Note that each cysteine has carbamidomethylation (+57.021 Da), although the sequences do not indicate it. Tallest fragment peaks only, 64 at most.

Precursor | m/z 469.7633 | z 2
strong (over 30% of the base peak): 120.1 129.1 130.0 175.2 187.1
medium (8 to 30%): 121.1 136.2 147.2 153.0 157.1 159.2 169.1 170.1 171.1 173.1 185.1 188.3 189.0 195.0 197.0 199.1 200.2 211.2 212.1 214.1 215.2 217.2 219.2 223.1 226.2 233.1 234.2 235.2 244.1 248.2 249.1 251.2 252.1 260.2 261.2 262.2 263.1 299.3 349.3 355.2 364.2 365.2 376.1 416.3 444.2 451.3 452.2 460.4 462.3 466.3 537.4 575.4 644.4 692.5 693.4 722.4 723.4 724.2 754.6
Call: TDFLLTTK
Conf.: high
PTMs: none | Formula: C43H71N9O14 | Error: -0.0 ppm | Protein: Glutamate--cysteine ligase (gshA, P57485) | Position in protein: 369-376 | Neutral mass: 937.512 Da | Residues whose order the peaks leave open: T1-D2
Peak annotations:
120.1  immonium F
129.1  y1-H2O
147.2  y1
199.1  b2-H2O
217.2  b2
248.2  y2
349.3  y3
364.2  b3
462.3  y4
575.4  y5
722.4  y6

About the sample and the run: Species: Buchnera aphidicola str. APS (Acyrthosiphon pisum). Buchnera cells isolated from pea aphids, lysed (lysozyme, EDTA, Triton, DNase), pH 10, 5000g spins, 30,000g pellet in TET buffer; SDS-PAGE bands excised; C18 nanoLC-MS/MS on Orbitrap Fusion, HCD; SEQUEST/Proteome Discoverer. Recorded for this sample: strain: APS (symbiont of Acyrthosiphon pisum); material: Buchnera cells isolated from pea aphids; host: Acyrthosiphon pisum line LSR1, 4th instar. Peptides were generated by digestion with trypsin. The experiment used Orbitrap Fusion as its mass spectrometer. Fragment m/z values are accurate only to about 0.5.